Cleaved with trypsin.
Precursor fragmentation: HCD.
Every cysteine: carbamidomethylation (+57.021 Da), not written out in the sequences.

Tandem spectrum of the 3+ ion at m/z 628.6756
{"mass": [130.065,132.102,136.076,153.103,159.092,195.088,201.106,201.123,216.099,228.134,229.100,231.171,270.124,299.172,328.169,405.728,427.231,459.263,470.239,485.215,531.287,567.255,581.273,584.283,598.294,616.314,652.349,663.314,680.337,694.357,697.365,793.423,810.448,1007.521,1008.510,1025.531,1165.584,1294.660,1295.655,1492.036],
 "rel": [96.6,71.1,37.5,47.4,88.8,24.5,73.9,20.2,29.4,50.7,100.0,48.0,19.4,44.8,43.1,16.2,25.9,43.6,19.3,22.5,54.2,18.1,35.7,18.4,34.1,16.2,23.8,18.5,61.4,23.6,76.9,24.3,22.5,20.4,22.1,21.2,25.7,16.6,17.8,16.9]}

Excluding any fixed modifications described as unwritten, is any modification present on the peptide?
No, none to report.

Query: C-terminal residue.
L/I (leucine or isoleucine).

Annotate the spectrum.
132.10 = y1, 231.17 = y2, 459.26 = y4, 228.13 = b2, 299.17 = b3, 427.23 = b4, 598.29 = b6, 697.37 = b7, 810.45 = b8, 1025.53 = b10, 581.27 = b6-NH3, 680.34 = b7-NH3, 793.42 = b8-NH3, 1007.52 = b10-H2O, 1008.51 = b10-NH3, 1294.66 = b12-H2O, 201.11 = internal-PM-CO, 201.12 = internal-LS, 216.10 = internal-SQ, 229.10 = internal-PM, 328.17 = internal-PMV, 159.09 = imm W, 1295.66 = b12-H2O M+1

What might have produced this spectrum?
INAQGNVLSQWTLPMVL (prob. 0.99)

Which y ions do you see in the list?
y1, y2 and y4.

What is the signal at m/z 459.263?
At m/z 459.263 the ion is y4, which denotes the last 4 residues (PMVL), charge 1+.